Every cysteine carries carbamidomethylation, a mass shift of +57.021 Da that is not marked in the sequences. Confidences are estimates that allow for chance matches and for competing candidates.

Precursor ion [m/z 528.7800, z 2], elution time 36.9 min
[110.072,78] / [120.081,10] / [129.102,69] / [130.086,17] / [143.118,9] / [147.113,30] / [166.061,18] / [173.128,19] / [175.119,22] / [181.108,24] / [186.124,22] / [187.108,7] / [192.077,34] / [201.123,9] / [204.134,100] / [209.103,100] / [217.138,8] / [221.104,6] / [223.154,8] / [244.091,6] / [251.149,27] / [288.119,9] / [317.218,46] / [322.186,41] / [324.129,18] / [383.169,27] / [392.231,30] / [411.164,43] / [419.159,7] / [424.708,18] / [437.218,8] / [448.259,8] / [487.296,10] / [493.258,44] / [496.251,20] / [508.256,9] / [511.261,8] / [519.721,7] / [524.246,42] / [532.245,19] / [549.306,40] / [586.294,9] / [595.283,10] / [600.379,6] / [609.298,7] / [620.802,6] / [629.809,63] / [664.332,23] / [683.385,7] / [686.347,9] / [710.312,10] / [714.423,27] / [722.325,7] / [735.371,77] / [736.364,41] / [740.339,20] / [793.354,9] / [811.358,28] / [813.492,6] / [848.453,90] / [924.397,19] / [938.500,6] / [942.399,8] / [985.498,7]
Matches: {"AHLADTMIGK": "very strong"}
Modified residues: none; Calculated monoisotopic mass: 1055.5434 Da; From protein: Spindlin-1 (SPIN1, Q9Y657); Protein's organism: Homo sapiens; Measured neutral mass: 1055.545 Da; Residues whose order the peaks leave open: none
Fragment matches:
  147.113 y1+
  204.134 y2+
  317.218 y3+
  448.259 y4+
  549.306 y5+
  664.332 y6+
  735.371 y7+
  848.453 y8+
  493.258 y9++
  209.103 b2+
  322.186 b3+
  508.256 b5+
  609.298 b6+
  740.339 b7+
  129.102 y1-H2O+
  130.086 y1-NH3+
  186.124 y2-H2O+
  187.108 y2-NH3+
  722.325 b7-H2O+
  181.108 a2+
  223.154 internal-HL-CO
  251.149 internal-HL
  288.119 internal-ADT
  419.159 internal-ADTM
  110.072 imm. H

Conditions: The biological material was derived from Homo sapiens. Note that fragmentation was by HCD.